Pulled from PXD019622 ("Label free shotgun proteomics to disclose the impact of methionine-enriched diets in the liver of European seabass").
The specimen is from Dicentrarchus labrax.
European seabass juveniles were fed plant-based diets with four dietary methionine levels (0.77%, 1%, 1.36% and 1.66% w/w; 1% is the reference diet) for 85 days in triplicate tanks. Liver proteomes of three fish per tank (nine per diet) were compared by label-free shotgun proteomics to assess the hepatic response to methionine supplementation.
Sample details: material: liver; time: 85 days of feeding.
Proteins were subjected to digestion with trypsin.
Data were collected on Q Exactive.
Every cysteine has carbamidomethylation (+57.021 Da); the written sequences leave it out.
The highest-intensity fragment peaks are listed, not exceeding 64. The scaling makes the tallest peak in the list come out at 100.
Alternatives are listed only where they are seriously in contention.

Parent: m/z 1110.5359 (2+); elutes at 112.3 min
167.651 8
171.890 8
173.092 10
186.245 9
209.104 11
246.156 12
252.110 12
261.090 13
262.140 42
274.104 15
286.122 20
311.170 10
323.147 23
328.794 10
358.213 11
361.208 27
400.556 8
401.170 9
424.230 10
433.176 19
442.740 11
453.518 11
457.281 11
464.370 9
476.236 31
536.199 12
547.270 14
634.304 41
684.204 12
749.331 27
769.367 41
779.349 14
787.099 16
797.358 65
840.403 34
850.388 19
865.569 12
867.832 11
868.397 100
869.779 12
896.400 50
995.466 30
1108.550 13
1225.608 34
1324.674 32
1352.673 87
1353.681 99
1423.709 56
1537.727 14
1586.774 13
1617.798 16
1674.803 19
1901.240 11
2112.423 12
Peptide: ATMELGGHAPFIVFDSADVDK
Confidence: firm, 99%
Modified residues: none | Elemental formula: C99H150N24O32S | Mass error: +0.2 ppm | Bonds covered: 15 of 20 | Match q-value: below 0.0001
Interpreted peaks: 173.092 (b(2)) | 209.104 (internal HA) | 252.110 (internal GGH) | 261.090 (internal ME) | 262.140 (y(2)) | 274.104 (internal DSA) | 286.122 (b(3)-H2O) | 323.147 (internal GGHA) | 358.213 (internal PFI) | 361.208 (y(3)) | 401.170 (internal ADVD) | 433.176 (b(4)) | 457.281 (internal PFIV) | 476.236 (y(4)) | 547.270 (y(5)) | 634.304 (y(6)) | 749.331 (y(7)) | 769.367 (a(8)) | 779.349 (b(8)-H2O) | 797.358 (b(8)) | 840.403 (a(9)) | 850.388 (b(9)-H2O) | 868.397 (b(9)) | 896.400 (y(8)) | 995.466 (y(9)) | 1108.550 (y(10)) | 1225.608 (b(12)) | 1324.674 (b(13)) | 1352.673 (y(12)) | 1353.681 (y(12) iso1) | 1423.709 (y(13)) | 1586.774 (b(15)) | 1617.798 (y(15)) | 1674.803 (y(16))